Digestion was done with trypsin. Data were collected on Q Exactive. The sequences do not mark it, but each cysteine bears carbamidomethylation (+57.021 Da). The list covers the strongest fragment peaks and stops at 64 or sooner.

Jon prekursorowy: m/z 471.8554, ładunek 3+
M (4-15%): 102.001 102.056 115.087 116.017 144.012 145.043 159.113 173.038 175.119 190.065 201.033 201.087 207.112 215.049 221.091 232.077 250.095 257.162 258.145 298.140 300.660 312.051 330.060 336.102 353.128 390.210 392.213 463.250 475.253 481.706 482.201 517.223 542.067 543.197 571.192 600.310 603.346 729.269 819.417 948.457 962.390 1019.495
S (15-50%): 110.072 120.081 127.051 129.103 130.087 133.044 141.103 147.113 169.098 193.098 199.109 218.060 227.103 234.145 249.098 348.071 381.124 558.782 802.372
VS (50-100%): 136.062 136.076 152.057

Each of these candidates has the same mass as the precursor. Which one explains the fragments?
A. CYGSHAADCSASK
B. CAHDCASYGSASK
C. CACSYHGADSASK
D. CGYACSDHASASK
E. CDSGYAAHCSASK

CGYACSDHASASK, listed as D.

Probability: 99%
Annotation: Imm-H = 110.07 | y_1-H2O = 129.10 | y_1-NH3 = 130.09 | a_1 = 133.04 | Imm-Y = 136.08 | y_1 = 147.11 | a_2 = 190.07 | b_2 = 218.06 | y_2 = 234.15 | y_6 2+ = 300.66 | a_3 = 353.13 | b_3 = 381.12 | y_4 = 392.21 | y_5 = 463.25 | y_9 2+ = 481.71 | y_10 2+ = 517.22 | y_6 = 600.31 | y_8 = 802.37 | y_9 = 962.39